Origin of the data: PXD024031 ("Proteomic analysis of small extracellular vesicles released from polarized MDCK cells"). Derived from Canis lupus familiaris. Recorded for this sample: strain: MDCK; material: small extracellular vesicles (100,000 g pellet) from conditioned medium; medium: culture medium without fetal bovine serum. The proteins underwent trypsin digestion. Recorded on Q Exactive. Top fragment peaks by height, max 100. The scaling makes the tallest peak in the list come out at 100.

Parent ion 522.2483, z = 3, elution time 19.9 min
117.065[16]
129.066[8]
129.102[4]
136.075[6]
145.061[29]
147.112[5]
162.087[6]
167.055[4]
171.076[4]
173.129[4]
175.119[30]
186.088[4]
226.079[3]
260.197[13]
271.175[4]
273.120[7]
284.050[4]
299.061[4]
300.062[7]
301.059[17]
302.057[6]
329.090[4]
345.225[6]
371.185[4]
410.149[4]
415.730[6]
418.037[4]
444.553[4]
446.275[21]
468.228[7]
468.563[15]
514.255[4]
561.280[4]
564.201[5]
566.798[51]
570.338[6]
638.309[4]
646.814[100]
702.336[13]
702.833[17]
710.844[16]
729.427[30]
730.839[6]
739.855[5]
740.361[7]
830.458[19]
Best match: SGQC(+57.02)SC(+57.02)RPSVTGLR - 99%
Modified residues: carbamidomethylation on C4 and carbamidomethylation on C6 | Formula: C60H105N23O22S2 | Neutral mass: 1563.723 Da
Fragment ions: 175.119 = y1+; 345.225 = y3+; 446.275 = y4+; 729.427 = y7+; 566.798 = y10++; 646.814 = y11++; 710.844 = y12++; 145.061 = b2+; 273.120 = b3+; 271.175 = y2-NH3+; 702.336 = y12-NH3++; 730.839 = y13-NH3++; 410.149 = b7-NH3++; 117.065 = a2+; 186.088 = internal GQ; 564.201 = internal C(+57.02)SC(+57.02)R; 702.833 = y12-NH3++ iso1